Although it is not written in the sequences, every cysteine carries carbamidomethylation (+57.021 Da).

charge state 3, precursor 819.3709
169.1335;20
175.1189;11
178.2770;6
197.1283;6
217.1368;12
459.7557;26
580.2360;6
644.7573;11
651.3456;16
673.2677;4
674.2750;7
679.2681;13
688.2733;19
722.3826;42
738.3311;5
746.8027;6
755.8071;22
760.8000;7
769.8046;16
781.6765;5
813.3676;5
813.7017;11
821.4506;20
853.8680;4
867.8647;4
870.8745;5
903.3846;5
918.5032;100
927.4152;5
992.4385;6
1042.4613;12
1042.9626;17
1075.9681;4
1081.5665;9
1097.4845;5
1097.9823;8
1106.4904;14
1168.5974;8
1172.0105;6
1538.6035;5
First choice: LMQTEIFEEESYPVASLFER with a calcium ion in place of two protons (+37.947 Da) (unlocalised) (prob. 90%)
Taxon: Saccharomyces cerevisiae
Peak labels: 169.1335 int. PV-28 | 175.1189 y1 | 197.1283 int. PV | 217.1368 a2 | 459.7557 y8(2+) | 651.3456 y5 | 722.3826 y6 | 781.6765 y19(3+) | 813.3676 parent-18(3+) | 813.7017 parent-17(3+) | 821.4506 y7 | 870.8745 y14(2+) | 918.5032 y8 | 927.4152 y15(2+) | 1042.4613 y17(2+) | 1042.9626 y17(2+) M+1 | 1081.5665 y9 | 1097.4845 y18-18(2+) | 1097.9823 y18-17(2+) | 1106.4904 y18(2+) | 1168.5974 y10 | 1172.0105 y19(2+) | 1538.6035 b12

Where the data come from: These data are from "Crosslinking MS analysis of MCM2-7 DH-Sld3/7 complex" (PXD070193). The sample comes from Saccharomyces cerevisiae. Sample details: run type: fraction series; material: purified MCM2-7 double hexamer-Sld3/Sld7 protein complex; treatment: BS3 crosslinking; dose: 5 mM BS3; extract: tryptic peptides, size exclusion enriched crosslinked peptides; fraction: SEC fraction 8. Enzyme: trypsin. Spectrometer: Orbitrap Fusion Lumos.